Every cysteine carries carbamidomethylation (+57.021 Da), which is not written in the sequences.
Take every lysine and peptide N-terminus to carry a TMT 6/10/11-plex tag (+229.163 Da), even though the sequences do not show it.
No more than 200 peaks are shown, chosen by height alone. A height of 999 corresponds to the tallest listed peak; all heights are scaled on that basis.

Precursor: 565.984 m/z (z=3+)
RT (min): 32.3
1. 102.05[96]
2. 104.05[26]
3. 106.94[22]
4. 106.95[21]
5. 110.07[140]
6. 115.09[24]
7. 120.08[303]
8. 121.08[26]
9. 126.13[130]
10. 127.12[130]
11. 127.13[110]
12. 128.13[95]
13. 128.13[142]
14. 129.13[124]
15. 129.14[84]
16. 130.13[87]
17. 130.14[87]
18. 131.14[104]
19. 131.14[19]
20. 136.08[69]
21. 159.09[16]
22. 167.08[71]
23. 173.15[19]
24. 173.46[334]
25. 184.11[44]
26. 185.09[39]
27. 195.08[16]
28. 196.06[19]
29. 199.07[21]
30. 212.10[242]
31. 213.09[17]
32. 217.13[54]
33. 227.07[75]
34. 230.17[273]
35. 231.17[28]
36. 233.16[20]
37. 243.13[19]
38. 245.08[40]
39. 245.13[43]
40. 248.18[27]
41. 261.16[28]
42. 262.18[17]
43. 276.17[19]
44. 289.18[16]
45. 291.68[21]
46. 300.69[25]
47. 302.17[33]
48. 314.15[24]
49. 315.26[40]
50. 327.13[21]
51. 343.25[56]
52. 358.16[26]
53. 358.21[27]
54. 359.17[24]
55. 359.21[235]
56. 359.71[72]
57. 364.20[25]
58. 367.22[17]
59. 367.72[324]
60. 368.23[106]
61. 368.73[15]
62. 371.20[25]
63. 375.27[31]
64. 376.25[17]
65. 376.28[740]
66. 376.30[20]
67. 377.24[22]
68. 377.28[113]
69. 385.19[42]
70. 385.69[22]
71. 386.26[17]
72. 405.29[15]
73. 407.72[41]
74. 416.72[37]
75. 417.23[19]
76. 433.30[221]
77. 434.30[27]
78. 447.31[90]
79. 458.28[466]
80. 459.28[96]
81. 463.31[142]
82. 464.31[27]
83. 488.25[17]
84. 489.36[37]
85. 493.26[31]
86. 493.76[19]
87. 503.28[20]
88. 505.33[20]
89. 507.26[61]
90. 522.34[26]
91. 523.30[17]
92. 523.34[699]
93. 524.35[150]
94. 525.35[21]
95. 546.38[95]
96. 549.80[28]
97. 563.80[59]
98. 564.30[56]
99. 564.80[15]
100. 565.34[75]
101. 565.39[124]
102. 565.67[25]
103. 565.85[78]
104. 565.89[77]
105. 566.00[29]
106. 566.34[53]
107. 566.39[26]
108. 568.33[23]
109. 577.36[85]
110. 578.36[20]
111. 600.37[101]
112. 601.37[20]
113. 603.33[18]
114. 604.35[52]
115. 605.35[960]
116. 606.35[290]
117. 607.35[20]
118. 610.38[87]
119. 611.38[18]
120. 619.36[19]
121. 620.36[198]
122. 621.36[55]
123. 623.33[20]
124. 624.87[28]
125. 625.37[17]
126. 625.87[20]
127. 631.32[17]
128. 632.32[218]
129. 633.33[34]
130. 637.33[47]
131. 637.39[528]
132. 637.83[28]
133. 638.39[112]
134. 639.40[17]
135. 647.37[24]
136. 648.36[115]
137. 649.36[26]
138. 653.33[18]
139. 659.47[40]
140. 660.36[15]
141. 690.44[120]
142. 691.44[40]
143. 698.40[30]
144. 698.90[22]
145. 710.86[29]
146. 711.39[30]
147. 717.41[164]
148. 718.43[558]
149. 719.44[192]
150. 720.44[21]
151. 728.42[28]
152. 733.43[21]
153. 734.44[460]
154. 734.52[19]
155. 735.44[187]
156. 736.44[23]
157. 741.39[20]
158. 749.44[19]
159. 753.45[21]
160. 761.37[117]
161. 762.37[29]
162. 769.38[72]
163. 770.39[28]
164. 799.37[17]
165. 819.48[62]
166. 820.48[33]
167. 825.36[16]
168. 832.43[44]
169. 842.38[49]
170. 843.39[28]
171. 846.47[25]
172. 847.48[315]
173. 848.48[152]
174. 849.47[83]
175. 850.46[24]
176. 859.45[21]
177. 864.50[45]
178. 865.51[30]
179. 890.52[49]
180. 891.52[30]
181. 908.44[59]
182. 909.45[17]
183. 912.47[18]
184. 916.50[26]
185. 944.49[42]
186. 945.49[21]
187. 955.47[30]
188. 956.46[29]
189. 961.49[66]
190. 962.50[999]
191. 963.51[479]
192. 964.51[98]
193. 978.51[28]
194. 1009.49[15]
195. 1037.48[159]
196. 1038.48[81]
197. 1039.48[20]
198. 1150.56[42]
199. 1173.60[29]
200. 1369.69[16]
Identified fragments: 962.50 b6; 605.35 b3; 376.28 y1; 523.34 y2; 718.43 b4; 637.39 y3; 963.51 b6 M+1; 458.28 b2; 734.44 y4; 367.72 y4(2+); 847.48 b5; 120.08 immonium F; 606.35 b3 M+1; 230.17 whole tag; 212.10 int. PN; 359.21 y4-NH3(2+); 620.36 y3-NH3; 719.44 b4 M+1; 735.44 y4 M+1; 717.41 y4-NH3; 848.48 b5 M+1; 524.35 y2 M+1; 128.13 reporter ion; 126.13 reporter ion; 127.12 reporter ion; 129.13 reporter ion; 690.44 a4; 377.28 y1 M+1; 638.39 y3 M+1; 127.13 reporter ion; 368.23 y4(2+) M+1; 131.14 reporter ion; 964.51 b6 M+2; 459.28 b2 M+1; 102.05 immonium E; 128.13 reporter ion; 130.13 reporter ion; 130.14 reporter ion; 577.36 a3; 129.14 reporter ion; 849.47 y5; 227.07 int. ED-H2O; 359.71 y4-NH3(2+) M+1; 819.48 a5; 343.25 b1; 621.36 y3-NH3 M+1; 832.43 y5-NH3; 184.11 int. PN-CO; 944.49 b6-H2O; 315.26 a1; 245.08 int. ED; 691.44 a4 M+1; 185.09 int. DP-CO; 416.72 y5-NH3(2+); 820.48 a5 M+1; 1173.60 b8; 978.51 y6; 231.17 whole tag M+1; 261.16 int. FI; 358.16 int. IED; 121.08 immonium F M+1; 359.17 int. PNF; 945.49 b6-H2O M+1; 525.35 y2 M+2; 720.44 b4 M+2; 327.13 int. DPN; 233.16 int. FI-CO; 607.35 b3 M+2; 578.36 a3 M+1; 505.33 y2-H2O; 243.13 int. IE; 417.23 y5-NH3(2+) M+1; 131.14 reporter ion; 213.09 int. DP; 639.40 y3 M+2; 262.18 y2(2+); 368.73 y4(2+) M+2
Sequences that fit:
1. LDFIEDPNFK [0.99]
PTMs: only the fixed ones | Backbone bonds with an ion: 9 of 9 | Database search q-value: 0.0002 | Organism: Homo sapiens | Observed mass: 1694.930 Da

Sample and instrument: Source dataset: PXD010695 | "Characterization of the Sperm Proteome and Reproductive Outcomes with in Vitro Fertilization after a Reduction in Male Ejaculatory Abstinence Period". The sample material stems from Homo sapiens. Experimental condition: material: sperm from semen; clinical group: normal. The proteins had been digested by trypsin. Recorded with HCD fragmentation (instrument: Orbitrap Fusion).